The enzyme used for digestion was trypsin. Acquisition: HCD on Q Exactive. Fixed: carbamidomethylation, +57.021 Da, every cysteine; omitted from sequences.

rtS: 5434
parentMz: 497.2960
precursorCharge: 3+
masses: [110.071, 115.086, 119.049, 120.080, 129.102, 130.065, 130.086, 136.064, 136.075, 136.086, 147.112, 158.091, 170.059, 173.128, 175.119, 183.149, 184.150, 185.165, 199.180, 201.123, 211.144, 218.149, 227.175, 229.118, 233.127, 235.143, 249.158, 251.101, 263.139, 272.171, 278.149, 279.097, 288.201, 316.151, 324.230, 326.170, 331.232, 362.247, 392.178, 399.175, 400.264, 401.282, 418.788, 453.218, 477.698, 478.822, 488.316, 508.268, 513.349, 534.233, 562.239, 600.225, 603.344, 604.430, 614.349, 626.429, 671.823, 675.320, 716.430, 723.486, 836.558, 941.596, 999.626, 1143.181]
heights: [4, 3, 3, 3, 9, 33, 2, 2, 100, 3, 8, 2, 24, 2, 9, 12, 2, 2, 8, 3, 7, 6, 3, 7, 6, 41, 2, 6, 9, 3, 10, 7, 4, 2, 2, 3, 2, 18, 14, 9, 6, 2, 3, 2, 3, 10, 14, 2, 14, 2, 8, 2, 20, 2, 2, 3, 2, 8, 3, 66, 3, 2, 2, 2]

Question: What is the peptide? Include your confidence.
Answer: YVLDYLPIIKPR
Reliability: 99%

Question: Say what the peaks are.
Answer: 136.08 imm(Y), 158.09 y1-NH3, 175.12 y1, 183.15 int(LP-CO), 199.18 int(II-CO), 201.12 int(LD-CO), 211.14 int(LP), 227.18 int(II), 229.12 int(LD), 235.14 a2, 251.10 int(DY-CO), 263.14 b2, 272.17 y2, 279.10 int(DY), 362.25 y6(2+), 392.18 int(LDY), 400.26 y3, 418.79 y7(2+), 513.35 y4, 626.43 y5, 723.49 y6, 999.63 y8